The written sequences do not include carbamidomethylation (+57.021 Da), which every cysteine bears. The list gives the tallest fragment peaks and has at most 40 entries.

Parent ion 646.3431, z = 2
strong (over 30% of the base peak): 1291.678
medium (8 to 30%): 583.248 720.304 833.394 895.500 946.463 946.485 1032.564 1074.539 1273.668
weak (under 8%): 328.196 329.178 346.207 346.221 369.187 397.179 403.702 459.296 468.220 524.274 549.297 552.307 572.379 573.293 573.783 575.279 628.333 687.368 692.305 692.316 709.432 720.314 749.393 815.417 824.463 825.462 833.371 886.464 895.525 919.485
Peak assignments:
| m/z | ion |
|---|---|
| 328.196 | y3-H2O |
| 329.178 | y3-NH3 |
| 346.207 | y3 |
| 369.187 | a4 |
| 397.179 | b4 |
| 459.296 | y4 |
| 468.220 | b5 |
| 552.307 | y10++ |
| 572.379 | y5 |
| 573.293 | b11++ |
| 583.248 | b6 |
| 692.316 | a7 |
| 709.432 | y6 |
| 720.304 | b7 |
| 824.463 | y7 |
| 825.462 | y7 iso1 |
| 833.394 | b8 |
| 895.500 | y8 |
| 946.463 | b9 |
| 1032.564 | y9 |
| 1074.539 | b10 |
| 1291.678 | precursor |
Peptide: STAHADHLIQAK, 0.99
Modified residues: none
Formula: C55H90N18O18
Theoretical neutral mass: 1290.6680 Da
Bonds covered: 10 of 11
Specificity: one end was not made by the enzyme
Order not shown by the fragments: S1-T2

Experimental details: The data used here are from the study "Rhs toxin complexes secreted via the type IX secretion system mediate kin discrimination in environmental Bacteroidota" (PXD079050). Source species: Chryseobacterium nematophagum. Recorded for this sample: material: culture supernatant (secreted proteins); genotype: wild type; time: overnight culture; extract: TCA precipitation. Protease for the digest: trypsin. The instrument used was timsTOF HT.